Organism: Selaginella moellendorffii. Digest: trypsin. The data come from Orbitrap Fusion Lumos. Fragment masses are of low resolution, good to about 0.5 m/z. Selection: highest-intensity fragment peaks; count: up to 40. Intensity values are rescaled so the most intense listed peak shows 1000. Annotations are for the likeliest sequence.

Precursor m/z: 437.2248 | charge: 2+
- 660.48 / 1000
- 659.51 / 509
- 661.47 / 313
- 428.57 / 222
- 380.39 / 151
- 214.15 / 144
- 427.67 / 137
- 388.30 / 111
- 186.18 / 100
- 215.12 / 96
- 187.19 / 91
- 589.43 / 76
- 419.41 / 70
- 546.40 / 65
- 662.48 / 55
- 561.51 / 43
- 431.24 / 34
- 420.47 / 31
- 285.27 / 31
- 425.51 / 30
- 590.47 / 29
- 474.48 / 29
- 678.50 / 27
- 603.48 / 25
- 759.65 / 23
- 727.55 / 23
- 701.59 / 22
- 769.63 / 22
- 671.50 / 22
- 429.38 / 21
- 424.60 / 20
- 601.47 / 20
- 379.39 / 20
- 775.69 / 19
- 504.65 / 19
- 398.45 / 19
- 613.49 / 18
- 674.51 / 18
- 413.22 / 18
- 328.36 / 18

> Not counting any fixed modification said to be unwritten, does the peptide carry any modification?
No, there is none to report.

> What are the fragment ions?
186.18 = a2, 214.15 = b2, 285.27 = b3, 380.39 = y7^2+, 428.57 = parent-18^2+, 474.48 = y4, 589.43 = y5, 590.47 = y5 iso1, 660.48 = y6, 661.47 = y6 iso1, 671.50 = a7, 759.65 = y7

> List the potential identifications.
#1 NVADDLAR: 0.90

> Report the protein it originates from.
Uncharacterized protein (SELMODRAFT_157425, D8SQE0), residues 85 to 92; the same sequence is also encoded elsewhere (other genes: 1).

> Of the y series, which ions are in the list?
y4, y5, y6 and y7.